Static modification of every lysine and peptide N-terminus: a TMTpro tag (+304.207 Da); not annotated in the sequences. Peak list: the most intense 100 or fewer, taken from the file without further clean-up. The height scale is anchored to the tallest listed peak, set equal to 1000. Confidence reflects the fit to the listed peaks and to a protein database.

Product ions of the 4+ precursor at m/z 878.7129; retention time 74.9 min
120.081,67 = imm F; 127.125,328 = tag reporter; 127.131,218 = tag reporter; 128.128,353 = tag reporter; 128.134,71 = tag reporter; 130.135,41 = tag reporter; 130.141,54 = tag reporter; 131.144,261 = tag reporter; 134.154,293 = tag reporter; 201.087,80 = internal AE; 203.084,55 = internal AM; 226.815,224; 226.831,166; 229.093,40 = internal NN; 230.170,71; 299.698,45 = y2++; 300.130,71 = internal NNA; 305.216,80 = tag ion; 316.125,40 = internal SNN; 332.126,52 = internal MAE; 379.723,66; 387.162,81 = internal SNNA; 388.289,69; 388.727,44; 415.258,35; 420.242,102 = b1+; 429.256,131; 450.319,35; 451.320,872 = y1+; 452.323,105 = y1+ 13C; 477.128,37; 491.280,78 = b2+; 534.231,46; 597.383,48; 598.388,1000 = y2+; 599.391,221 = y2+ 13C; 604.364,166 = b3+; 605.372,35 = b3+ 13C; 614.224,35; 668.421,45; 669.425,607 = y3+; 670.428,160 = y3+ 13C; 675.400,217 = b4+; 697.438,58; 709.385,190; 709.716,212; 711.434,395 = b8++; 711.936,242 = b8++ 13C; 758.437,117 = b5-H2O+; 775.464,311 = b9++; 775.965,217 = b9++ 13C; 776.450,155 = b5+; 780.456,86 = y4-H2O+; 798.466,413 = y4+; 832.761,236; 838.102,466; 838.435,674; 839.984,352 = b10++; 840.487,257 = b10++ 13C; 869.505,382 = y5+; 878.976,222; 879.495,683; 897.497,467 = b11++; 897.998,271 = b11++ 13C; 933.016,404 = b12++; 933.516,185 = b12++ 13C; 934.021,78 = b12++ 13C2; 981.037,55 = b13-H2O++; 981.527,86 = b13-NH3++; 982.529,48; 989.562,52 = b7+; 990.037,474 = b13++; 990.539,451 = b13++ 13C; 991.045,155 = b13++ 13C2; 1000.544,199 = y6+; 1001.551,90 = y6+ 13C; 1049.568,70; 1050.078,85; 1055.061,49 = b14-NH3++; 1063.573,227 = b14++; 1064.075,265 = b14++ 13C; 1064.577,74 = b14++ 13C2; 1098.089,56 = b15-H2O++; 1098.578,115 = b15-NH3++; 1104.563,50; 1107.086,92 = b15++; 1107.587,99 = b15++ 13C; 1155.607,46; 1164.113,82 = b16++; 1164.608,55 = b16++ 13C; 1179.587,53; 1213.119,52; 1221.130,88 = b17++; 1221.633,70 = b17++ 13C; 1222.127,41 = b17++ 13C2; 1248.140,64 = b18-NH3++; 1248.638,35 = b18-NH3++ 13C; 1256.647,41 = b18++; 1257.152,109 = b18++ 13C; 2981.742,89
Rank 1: DAIATVNKQEDANFSNNAMAEAFK
How sure: confident, 99%
Other candidates: nothing close
Mods: only the fixed ones
Chemical formula: C134[13C]21H246N34[15N]6O49S
Cleavages seen: 22 of 23
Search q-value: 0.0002

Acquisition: Digestion was done with trypsin. The instrument was Orbitrap Fusion Lumos.